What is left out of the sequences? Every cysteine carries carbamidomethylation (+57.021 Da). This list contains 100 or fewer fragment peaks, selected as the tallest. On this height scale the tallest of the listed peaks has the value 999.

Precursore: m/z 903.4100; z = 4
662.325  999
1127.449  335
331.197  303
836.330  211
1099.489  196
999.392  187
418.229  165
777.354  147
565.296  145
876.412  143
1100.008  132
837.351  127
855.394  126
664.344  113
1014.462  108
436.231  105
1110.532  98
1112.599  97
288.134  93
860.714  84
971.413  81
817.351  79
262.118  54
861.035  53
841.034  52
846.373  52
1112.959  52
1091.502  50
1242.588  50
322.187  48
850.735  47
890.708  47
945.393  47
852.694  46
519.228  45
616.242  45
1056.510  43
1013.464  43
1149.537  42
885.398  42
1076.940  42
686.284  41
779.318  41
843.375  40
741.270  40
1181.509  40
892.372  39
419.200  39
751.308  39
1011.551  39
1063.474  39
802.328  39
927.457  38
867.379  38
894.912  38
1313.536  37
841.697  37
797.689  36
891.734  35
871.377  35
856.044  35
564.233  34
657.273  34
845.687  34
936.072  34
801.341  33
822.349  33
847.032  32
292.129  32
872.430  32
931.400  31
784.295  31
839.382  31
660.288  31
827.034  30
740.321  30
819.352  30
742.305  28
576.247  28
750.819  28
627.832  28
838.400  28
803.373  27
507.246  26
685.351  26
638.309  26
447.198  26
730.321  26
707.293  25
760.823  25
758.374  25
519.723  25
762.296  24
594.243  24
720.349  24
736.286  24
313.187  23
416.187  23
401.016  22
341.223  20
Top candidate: DRSPCYGYQWVSEEHEEAHHTAYLVFSPSK isolated at M+1
Assignment confidence: 90%
Modified residues: only the fixed ones | Elemental formula: C161H225N43O51S | Monoisotopic mass: 3608.6055 Da | Intensity explained: 26% | Protein match: Alpha-2-macroglobulin (A2M, P01023) | Organism: Homo sapiens | Neutral mass: 3609.611 Da (M+1 peak) | Stretches of unproven order: D1-Y6, V11-E17, A18-H20, Y23-V25, P28-K30
Fragment annotation: y3-H2O+ (313.187), y3+ (331.197), y4+ (418.229), b9++ (564.233), y5+ (565.296), b10++ (657.273), y12-NH3++ (685.351), b6-NH3+ (762.296), b6+ (779.318), b7+ (836.330), b22+++ (890.708), b8+ (999.392), y9+ (1011.551), b17++ (1076.940), y10+ (1112.599), b9+ (1127.449), b10+ (1313.536)

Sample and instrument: The analysed material came from Homo sapiens. Sample conditions: material: lung tissue; clinical group: adjacent non-tumor lung; method: label-free LC-MS/MS, Q Exactive, basic reversed-phase fractionation; fraction: bRPLC fraction 12. Digest: trypsin. The fragmentation method was HCD.